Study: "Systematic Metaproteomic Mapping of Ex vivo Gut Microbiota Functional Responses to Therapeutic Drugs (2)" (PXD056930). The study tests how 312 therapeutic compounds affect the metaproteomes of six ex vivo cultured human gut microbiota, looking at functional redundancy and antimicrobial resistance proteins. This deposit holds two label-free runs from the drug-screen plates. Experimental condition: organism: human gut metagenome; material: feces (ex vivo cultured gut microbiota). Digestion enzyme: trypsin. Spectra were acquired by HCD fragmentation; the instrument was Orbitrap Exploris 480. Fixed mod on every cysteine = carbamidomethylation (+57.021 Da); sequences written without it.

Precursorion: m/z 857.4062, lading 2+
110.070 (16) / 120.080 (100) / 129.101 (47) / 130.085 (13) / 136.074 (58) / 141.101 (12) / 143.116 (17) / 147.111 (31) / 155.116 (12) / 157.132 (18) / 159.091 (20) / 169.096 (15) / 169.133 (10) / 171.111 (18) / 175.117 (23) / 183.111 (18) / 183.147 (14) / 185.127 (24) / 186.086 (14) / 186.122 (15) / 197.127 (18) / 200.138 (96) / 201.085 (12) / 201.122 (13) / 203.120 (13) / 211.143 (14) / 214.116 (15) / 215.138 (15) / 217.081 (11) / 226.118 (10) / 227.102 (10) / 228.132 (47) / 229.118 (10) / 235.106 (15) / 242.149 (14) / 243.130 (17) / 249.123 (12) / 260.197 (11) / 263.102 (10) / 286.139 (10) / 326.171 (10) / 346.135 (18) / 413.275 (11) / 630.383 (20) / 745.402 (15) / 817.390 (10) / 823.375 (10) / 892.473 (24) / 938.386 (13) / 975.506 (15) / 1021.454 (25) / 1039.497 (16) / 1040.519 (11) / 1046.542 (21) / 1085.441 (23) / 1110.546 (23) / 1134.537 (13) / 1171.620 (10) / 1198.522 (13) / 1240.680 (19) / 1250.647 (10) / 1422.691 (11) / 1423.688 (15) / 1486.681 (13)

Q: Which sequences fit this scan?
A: NLGDGFAM[+15.9949]FDGAELIK
Chance of being right: 99%
Other candidates: none

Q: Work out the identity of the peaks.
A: y1 147.111; y2 260.197; y6 630.383; y7 745.402; y8 892.473; y9 1039.497; y10 1110.546; y14 1486.681; b2 228.132; y1-H2O 129.101; y1-NH3 130.085; y9-CH4SO 975.506; y10-CH4SO 1046.542; y14-CH4SO 1422.691; a2 200.138; LGD internal 286.139; Imm-F 120.080; y14-CH4SO 13C 1423.688

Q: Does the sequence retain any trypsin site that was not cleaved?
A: Missed sites: 0.

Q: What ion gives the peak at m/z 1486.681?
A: m/z 1486.681 corresponds to y14, i.e. the last 14 residues (GDGFAMFDGAELIK), charge 1+.

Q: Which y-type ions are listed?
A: y1, y2, y6, y7, y8, y9, y10 and y14.

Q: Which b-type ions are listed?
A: b2.